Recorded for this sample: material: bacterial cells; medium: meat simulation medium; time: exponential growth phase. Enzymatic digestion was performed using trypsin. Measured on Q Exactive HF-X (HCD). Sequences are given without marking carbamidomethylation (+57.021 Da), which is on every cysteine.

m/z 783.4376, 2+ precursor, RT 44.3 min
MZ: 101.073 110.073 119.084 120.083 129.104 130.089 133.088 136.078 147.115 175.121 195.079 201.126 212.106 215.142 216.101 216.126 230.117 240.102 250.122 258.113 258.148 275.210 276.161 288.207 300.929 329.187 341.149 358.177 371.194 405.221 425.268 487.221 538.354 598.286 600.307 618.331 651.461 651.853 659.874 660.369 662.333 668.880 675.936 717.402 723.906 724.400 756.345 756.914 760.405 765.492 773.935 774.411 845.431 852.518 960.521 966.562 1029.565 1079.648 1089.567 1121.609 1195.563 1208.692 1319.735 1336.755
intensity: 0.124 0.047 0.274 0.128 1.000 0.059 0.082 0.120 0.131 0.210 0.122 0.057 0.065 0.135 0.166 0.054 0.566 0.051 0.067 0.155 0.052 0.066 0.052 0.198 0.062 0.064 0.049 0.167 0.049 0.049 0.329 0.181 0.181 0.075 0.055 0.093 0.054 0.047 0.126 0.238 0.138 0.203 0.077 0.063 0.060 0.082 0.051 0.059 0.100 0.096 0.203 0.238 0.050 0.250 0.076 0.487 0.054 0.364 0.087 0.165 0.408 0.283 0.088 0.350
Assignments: {"y1 +R": 175.121, "y2 +L": 288.207, "y3 +H": 425.268, "y4 +L": 538.354, "y7 +SNL": 852.518, "y8 +N": 966.562, "y9 +L": 1079.648, "y10 +E": 1208.692, "y11 +Q": 1336.755, "y11^2": 668.880, "b2 +TQ": 230.117, "b3 +Q": 358.177, "b4 +E": 487.221, "b5 +L": 600.307, "y11-17": 1319.735, "y11-18^2": 659.874, "y11-17^2": 660.369, "y12-18^2": 723.906, "y12-17^2": 724.400, "b2-18": 212.106, "b3-17": 341.149, "int(QE-18)": 240.102, "int(QE)": 258.113, "imm(Q)": 101.073, "imm(H)": 110.073}
Peptide call: TQQELNSNLLHLR [very strong]
Formula: C66H112N22O22
Theoretical neutral mass: 1564.8322 Da
Precursor mass error: +18.2 ppm
Bonds covered: 9 of 12
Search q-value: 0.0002
Protein: Septation ring formation regulator EzrA (ezrA, A0A7Z8CXH2)
Protein positions: 399-411
Precursor neutral mass: 1564.861 Da